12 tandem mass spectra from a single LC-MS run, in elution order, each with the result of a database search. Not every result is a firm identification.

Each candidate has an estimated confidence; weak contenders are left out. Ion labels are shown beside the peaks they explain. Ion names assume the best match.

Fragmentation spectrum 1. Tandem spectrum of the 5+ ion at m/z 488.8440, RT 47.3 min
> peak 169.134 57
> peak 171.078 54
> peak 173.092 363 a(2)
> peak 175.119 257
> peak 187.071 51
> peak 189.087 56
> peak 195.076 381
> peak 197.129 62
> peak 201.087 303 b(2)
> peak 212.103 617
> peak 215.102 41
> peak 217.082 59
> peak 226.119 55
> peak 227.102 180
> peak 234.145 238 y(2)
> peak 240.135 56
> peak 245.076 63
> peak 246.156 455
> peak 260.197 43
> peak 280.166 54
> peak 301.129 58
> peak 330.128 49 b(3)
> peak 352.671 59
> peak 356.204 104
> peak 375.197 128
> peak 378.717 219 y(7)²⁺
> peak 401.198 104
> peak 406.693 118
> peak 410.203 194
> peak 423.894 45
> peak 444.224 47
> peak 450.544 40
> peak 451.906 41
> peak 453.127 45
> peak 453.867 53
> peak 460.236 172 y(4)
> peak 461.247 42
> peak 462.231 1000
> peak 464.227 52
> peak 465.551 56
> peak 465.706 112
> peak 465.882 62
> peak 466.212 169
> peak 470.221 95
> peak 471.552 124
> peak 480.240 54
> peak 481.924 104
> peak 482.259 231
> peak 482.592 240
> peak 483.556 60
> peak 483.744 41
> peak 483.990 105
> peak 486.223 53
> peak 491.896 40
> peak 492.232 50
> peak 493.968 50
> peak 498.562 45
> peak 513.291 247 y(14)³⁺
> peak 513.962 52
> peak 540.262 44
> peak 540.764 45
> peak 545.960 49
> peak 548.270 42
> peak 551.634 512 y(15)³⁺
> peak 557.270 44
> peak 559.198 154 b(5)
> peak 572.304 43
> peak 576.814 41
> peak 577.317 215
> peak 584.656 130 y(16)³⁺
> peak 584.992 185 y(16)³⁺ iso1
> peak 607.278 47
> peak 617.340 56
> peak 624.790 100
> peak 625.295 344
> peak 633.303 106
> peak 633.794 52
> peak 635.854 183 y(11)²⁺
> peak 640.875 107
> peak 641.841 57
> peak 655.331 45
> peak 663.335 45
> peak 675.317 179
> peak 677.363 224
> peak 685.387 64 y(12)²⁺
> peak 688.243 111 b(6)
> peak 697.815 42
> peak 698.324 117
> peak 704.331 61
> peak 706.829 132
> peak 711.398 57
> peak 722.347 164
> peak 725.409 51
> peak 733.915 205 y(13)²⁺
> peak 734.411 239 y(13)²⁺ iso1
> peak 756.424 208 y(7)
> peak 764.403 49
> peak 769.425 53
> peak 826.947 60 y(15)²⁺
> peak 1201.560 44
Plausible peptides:
  AEENDEVDAPVKEEKPAKPESK picked at isotope +1 (99%)

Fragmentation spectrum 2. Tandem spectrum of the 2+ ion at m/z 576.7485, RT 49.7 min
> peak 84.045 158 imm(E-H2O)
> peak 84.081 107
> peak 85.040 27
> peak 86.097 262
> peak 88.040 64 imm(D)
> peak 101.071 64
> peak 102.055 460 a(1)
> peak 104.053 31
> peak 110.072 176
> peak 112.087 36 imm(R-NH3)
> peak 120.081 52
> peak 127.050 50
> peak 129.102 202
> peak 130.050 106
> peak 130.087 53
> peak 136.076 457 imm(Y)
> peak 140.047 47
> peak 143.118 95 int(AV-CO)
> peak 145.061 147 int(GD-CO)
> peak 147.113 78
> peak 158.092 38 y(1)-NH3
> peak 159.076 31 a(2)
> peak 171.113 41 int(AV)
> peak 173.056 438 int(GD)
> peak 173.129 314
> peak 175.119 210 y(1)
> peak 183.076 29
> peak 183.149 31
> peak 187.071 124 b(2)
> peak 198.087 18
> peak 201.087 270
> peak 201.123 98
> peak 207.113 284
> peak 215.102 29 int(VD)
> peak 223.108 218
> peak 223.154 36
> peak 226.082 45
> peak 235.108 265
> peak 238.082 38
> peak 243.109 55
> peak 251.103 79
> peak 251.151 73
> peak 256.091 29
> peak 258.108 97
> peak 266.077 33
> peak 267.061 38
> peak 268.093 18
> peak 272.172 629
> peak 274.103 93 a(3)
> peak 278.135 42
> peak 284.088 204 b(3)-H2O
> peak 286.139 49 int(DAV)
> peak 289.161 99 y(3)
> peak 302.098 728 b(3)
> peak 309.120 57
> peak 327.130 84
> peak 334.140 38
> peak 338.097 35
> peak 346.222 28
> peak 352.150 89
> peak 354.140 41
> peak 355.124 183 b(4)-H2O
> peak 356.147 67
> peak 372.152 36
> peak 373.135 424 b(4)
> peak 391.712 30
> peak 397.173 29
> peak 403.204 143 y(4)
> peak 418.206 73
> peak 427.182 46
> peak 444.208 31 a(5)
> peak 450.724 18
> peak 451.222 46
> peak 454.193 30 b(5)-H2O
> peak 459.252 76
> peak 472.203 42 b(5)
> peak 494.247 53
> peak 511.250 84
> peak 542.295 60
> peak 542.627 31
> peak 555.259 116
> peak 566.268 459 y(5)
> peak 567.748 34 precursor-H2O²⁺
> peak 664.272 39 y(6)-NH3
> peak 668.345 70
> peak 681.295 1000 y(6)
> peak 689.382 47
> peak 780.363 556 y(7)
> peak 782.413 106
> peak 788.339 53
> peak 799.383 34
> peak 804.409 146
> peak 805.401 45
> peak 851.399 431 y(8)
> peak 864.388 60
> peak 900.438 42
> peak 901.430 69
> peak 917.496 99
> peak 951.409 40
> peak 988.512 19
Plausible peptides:
  EGDAVDYNGGR (75%)

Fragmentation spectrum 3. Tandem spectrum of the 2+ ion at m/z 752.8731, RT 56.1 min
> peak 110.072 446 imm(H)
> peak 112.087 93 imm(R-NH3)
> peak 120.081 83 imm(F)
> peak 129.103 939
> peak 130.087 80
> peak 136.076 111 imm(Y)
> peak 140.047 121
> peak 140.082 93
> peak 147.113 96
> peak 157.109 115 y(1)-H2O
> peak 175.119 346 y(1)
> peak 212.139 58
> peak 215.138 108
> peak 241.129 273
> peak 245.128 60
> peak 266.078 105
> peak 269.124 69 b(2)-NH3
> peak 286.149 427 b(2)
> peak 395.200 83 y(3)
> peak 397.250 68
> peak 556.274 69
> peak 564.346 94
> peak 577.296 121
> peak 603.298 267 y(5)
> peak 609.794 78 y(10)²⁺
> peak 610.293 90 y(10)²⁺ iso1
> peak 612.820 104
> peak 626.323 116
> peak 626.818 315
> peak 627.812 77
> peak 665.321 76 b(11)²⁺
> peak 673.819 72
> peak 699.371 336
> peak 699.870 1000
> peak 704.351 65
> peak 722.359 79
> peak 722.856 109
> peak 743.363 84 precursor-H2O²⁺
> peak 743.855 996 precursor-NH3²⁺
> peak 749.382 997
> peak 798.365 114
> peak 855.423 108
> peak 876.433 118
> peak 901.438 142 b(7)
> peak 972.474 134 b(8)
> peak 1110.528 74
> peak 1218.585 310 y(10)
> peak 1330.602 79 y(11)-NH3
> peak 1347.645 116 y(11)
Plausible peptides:
  REPFELEAHYGR picked at isotope +1 (99%)

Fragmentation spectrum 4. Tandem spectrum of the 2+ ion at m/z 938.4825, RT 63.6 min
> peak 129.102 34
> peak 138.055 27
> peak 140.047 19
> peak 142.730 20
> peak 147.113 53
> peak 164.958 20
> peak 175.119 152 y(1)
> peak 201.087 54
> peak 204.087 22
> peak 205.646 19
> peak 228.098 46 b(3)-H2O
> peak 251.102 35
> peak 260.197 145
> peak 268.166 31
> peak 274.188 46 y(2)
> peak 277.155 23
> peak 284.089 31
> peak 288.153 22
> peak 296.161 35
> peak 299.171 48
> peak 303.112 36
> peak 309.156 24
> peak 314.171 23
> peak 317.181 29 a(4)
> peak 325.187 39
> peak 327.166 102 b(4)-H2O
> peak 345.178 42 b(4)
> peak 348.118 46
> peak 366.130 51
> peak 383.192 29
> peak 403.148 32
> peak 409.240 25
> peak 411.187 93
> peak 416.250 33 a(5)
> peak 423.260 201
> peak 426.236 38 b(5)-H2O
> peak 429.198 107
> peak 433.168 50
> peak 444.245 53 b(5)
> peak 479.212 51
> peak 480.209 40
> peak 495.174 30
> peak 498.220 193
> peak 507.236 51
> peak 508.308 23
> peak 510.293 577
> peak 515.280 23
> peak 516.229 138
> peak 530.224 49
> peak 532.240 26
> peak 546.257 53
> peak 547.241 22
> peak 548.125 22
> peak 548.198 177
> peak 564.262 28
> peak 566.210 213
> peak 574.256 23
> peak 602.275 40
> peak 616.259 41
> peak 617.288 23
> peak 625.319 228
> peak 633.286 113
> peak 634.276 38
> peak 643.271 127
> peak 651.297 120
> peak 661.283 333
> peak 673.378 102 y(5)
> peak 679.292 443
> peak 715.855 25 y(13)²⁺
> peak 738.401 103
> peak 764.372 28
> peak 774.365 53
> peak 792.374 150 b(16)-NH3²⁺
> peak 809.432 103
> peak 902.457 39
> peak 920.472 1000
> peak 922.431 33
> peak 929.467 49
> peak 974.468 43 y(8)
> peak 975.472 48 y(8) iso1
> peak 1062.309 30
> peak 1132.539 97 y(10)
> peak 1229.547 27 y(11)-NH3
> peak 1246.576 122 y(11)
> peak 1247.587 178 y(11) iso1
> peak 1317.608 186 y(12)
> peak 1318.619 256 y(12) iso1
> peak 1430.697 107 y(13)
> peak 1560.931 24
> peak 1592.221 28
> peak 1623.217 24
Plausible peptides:
  GTSVVIANGTGEDYHVVR picked at isotope +2 (99%)

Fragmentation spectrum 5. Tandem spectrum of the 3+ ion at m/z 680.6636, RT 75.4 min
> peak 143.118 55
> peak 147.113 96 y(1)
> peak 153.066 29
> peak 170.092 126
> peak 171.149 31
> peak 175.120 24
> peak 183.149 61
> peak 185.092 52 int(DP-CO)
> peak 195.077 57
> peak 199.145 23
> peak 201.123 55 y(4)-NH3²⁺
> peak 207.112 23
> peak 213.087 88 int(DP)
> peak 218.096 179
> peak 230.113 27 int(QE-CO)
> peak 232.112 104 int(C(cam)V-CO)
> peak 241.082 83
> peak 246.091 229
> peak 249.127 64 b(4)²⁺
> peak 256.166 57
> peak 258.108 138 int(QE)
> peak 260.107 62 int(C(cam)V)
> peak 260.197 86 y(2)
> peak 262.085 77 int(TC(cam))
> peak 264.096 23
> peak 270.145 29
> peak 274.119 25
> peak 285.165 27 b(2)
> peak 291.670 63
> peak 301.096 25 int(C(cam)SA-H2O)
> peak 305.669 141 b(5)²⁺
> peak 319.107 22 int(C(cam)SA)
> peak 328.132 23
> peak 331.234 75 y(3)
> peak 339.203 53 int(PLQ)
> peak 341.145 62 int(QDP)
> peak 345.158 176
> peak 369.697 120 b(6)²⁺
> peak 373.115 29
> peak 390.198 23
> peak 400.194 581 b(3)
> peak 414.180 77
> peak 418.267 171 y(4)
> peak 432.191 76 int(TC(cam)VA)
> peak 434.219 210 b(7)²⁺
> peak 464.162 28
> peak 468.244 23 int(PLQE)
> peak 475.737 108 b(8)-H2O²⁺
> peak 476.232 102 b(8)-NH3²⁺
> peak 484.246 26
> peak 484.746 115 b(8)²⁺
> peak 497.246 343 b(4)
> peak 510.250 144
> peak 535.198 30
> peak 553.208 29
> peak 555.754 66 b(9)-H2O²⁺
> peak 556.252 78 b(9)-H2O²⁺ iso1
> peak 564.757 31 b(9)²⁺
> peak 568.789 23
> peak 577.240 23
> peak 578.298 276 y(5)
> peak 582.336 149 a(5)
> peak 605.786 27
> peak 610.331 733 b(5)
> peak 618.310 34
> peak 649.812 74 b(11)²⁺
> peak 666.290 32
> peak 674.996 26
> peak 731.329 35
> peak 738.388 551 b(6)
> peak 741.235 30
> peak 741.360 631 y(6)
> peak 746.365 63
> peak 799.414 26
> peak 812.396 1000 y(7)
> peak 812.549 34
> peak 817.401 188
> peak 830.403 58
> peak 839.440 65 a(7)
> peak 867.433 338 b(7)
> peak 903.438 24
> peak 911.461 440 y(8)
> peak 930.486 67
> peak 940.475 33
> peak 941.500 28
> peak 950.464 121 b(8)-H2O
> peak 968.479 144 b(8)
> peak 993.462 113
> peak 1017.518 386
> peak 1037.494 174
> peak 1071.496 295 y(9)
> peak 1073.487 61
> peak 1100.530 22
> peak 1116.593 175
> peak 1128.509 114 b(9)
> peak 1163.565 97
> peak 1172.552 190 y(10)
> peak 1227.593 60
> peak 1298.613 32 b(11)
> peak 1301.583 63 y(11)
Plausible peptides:
  RQDPLQETC(cam)VAYC(cam)SALK picked at isotope +1 (99%)

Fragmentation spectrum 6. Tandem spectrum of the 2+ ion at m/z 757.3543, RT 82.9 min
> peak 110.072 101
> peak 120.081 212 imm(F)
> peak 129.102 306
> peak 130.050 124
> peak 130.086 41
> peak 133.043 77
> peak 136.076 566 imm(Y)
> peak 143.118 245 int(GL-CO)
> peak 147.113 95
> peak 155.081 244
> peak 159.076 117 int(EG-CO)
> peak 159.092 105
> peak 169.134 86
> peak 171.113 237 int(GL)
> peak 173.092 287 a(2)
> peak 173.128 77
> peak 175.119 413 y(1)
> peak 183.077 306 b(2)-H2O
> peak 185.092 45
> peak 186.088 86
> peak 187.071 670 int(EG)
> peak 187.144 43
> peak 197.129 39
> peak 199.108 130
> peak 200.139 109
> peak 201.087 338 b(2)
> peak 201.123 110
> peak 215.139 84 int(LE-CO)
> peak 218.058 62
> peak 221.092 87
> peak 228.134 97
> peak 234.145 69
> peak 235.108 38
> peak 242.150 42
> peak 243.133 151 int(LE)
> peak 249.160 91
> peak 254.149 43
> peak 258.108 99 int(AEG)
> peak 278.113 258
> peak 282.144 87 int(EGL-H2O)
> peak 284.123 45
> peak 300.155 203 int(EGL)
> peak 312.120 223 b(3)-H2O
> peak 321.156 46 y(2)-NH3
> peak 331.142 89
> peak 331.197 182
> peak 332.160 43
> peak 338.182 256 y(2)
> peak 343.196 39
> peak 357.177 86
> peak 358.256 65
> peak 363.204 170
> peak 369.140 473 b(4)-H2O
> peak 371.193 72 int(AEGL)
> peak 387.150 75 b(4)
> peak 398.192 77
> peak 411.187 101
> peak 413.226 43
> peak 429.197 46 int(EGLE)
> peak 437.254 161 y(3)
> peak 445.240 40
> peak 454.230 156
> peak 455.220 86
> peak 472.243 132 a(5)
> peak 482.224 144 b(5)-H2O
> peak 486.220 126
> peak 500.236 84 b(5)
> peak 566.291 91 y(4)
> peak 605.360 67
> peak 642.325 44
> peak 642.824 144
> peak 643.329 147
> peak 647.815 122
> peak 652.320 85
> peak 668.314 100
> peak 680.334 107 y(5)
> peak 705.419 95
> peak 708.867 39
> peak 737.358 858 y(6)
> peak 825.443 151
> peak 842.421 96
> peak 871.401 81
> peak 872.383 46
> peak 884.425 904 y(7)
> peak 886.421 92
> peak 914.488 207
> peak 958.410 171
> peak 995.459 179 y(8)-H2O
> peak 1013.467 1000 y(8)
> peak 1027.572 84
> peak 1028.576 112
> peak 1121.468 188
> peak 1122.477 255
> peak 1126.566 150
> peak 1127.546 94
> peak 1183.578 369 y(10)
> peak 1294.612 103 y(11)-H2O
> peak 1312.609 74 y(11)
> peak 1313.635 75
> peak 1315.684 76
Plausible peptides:
  EAEGLEFGNEVYR picked at isotope +1 (99%)

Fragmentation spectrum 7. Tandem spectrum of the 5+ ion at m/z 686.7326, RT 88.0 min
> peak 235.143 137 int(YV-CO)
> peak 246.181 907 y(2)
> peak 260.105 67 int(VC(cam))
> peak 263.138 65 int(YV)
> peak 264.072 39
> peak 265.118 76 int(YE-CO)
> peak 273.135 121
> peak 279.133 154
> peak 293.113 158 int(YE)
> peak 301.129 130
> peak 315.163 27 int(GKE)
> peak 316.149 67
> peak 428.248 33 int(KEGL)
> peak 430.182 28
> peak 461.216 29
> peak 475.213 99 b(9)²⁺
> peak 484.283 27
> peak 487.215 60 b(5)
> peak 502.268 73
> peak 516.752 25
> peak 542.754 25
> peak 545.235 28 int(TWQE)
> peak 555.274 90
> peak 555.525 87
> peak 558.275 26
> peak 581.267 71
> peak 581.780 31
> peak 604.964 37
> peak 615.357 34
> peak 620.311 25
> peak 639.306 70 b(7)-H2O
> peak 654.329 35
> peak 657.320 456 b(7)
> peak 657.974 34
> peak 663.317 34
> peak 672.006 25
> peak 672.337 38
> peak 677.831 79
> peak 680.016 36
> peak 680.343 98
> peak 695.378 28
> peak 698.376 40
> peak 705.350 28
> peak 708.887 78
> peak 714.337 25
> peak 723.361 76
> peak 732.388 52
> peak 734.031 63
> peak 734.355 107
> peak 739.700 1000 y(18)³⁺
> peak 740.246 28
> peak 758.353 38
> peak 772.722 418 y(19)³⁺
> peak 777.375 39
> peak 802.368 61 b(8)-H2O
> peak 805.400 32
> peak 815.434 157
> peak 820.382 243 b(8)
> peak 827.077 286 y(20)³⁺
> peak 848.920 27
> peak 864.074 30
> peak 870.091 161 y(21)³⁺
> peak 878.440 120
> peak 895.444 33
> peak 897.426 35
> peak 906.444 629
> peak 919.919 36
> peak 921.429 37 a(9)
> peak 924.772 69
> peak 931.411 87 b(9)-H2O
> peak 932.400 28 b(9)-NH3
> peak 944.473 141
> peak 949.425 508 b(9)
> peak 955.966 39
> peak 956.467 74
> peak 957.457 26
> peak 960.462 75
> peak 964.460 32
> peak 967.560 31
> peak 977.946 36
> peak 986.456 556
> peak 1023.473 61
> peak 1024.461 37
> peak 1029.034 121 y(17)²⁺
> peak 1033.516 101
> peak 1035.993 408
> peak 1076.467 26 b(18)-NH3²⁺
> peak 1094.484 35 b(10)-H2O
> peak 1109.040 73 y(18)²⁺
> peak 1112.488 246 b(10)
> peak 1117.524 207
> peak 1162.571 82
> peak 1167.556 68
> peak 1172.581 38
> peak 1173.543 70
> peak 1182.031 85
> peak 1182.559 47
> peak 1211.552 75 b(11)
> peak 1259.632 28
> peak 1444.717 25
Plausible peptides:
  DGGKEGLYEYVC(cam)PTWQERPRPQIGSYDVK picked at isotope +2 (90%)

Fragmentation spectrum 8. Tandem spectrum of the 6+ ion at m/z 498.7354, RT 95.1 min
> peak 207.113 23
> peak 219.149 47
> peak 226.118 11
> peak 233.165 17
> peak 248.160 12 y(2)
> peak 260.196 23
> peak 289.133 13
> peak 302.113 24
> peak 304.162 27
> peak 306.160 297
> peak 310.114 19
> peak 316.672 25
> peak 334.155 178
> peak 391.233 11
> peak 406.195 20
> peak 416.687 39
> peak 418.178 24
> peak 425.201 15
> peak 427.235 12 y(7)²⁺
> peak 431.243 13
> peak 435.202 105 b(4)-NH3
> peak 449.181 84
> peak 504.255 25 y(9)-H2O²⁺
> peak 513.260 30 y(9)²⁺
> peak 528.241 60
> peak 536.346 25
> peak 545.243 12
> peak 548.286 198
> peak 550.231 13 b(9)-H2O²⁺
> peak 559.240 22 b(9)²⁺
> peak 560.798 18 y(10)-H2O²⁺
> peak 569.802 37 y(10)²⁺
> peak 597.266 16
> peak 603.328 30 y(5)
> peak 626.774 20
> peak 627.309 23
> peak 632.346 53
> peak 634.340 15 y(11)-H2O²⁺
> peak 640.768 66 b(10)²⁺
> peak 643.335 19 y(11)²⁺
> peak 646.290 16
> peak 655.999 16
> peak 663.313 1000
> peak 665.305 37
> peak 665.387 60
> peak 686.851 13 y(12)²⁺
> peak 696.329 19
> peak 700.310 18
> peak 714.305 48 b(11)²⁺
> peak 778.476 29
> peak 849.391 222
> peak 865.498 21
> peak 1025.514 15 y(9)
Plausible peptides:
  KHEGYDHSYYFVSSFIGDHIAFHTK picked at isotope +2 (90%)

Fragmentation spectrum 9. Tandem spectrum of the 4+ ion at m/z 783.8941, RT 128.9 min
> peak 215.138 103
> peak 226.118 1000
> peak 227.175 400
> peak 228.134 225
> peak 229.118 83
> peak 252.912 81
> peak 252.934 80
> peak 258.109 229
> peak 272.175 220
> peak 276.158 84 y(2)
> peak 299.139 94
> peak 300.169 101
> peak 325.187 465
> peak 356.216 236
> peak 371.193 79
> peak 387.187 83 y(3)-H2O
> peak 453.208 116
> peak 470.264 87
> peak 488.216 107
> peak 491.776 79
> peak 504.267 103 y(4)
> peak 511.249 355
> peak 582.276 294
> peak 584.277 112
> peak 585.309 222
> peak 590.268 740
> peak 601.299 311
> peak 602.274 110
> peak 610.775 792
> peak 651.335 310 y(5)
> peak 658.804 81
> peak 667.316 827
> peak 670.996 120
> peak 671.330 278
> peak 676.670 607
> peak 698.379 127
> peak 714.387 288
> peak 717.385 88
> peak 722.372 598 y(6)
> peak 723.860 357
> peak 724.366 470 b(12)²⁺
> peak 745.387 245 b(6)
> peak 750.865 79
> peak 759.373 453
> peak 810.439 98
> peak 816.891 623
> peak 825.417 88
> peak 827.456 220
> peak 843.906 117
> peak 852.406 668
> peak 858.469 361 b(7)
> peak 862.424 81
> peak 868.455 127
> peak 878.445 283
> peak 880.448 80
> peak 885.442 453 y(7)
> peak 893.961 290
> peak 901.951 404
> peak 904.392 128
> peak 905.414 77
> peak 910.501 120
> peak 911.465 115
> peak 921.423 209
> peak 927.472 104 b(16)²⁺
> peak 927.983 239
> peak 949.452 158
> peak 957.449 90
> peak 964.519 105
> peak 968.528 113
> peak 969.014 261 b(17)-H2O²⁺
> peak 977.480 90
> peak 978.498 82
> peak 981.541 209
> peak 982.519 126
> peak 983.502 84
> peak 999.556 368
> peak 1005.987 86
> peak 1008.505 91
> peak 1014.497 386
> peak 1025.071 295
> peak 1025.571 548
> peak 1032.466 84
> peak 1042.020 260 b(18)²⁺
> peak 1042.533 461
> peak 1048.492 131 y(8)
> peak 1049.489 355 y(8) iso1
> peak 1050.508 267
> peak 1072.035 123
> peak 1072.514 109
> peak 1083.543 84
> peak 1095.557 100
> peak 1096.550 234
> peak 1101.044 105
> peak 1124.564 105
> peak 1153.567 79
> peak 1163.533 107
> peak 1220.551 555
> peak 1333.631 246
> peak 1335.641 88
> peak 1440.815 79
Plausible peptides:
  KPYEINLMDELTLHGVTQYYAFVEEK picked at isotope +2 (90%)

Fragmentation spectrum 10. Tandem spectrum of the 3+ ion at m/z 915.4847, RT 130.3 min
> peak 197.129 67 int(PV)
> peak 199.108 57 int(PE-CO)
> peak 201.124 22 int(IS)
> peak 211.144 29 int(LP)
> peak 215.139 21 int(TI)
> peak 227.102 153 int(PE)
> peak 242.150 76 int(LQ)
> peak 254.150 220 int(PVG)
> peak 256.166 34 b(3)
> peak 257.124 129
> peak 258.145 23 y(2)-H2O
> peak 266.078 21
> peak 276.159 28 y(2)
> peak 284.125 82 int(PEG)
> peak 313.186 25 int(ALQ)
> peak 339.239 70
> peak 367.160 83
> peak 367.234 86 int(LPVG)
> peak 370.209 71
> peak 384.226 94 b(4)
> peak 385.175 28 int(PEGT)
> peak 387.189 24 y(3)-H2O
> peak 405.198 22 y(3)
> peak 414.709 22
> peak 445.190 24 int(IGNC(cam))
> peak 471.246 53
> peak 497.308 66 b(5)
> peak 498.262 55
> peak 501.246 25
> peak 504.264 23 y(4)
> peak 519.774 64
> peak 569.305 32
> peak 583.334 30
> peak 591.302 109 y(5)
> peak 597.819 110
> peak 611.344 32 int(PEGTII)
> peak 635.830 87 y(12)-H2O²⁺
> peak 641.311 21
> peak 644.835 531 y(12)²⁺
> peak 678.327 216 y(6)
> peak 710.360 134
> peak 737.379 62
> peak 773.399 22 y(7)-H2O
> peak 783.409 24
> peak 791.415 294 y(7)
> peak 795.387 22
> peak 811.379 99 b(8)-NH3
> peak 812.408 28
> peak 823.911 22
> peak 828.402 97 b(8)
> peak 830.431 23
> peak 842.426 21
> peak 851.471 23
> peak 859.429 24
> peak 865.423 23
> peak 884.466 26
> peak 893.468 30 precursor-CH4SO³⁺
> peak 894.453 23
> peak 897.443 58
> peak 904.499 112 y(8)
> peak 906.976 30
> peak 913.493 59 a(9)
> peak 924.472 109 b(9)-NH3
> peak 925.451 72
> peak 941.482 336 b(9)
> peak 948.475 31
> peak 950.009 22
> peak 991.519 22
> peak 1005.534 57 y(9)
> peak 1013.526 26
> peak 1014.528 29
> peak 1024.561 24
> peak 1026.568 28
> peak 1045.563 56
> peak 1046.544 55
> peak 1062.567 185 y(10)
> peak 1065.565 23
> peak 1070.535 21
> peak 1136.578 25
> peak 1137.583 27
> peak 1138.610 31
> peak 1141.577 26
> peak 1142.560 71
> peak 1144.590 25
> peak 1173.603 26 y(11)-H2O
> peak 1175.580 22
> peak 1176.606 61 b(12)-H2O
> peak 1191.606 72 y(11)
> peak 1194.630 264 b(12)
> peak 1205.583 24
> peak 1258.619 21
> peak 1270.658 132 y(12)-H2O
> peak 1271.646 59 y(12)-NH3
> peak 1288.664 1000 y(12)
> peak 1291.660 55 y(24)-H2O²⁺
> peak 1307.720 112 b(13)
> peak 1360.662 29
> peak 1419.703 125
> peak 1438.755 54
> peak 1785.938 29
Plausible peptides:
  AALQIGNC(cam)LPVGIM(ox)PEGTIISSVEEK picked at isotope +2 (90%)

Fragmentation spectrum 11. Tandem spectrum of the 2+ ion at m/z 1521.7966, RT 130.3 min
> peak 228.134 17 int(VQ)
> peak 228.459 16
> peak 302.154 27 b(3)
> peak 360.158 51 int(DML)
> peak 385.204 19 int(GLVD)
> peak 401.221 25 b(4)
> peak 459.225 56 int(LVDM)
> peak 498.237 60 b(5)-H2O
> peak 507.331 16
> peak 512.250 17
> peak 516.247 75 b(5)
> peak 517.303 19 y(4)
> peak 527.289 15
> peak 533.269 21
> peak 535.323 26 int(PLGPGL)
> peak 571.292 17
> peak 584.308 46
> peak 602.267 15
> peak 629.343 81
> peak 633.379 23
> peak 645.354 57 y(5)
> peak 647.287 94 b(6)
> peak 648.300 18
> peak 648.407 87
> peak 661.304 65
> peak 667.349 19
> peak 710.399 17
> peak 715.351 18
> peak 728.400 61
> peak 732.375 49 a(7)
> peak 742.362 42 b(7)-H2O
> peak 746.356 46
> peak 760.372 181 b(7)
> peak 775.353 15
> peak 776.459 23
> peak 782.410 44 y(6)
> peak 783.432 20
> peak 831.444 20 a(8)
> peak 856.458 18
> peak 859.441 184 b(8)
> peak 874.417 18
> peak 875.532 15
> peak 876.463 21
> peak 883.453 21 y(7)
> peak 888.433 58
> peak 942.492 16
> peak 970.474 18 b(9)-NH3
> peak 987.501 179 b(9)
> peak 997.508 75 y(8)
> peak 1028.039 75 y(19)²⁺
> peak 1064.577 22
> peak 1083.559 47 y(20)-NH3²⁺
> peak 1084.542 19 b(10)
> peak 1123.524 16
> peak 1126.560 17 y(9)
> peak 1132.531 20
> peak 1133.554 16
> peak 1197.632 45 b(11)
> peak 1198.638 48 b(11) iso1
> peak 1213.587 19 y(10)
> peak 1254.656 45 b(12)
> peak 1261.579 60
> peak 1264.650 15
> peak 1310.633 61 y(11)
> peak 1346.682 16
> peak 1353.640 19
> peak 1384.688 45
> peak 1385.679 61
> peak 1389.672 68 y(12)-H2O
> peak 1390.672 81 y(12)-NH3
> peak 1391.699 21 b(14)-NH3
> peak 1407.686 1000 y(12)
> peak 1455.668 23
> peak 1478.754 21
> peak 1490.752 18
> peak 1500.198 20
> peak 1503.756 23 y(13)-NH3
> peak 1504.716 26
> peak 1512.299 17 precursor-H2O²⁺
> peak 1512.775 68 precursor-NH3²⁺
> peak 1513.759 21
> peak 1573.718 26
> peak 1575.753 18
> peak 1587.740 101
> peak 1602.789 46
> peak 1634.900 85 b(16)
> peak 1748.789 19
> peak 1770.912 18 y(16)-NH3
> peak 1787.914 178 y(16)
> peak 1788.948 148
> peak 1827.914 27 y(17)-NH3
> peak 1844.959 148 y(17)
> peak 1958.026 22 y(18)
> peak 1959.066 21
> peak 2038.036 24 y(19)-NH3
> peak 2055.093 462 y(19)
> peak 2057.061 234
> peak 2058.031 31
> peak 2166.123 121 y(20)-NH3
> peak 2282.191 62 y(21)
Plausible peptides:
  MGLVDMLVQPLGPGLLPPSENTHQQLEK picked at isotope +1 (99%)

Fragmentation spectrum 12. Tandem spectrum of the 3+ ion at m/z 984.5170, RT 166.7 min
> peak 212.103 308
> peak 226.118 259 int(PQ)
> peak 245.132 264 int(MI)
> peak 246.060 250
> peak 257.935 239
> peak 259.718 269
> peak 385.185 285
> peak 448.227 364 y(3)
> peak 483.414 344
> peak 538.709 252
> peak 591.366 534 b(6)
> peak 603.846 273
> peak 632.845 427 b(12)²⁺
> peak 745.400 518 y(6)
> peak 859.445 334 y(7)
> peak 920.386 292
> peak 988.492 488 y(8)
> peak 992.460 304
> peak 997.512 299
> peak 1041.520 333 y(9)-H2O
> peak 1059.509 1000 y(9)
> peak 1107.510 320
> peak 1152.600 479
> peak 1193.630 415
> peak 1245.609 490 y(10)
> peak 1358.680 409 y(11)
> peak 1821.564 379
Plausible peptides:
  ALLHGVPQGFMIVLDLWAENSPIWSR picked at isotope +2 (50%)
  ALLHGVPQ(deam)GFMIVLDLWAENSPIWSR picked at isotope +1 (35%)

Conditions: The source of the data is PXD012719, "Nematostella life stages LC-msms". The specimen is from Nematostella vectensis. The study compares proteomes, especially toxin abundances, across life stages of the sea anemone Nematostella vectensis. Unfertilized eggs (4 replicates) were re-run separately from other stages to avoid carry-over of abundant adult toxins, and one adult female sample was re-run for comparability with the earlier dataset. The peptides come from proteins digested with trypsin. Fragmentation was carried out by HCD, with Q Exactive as the instrument.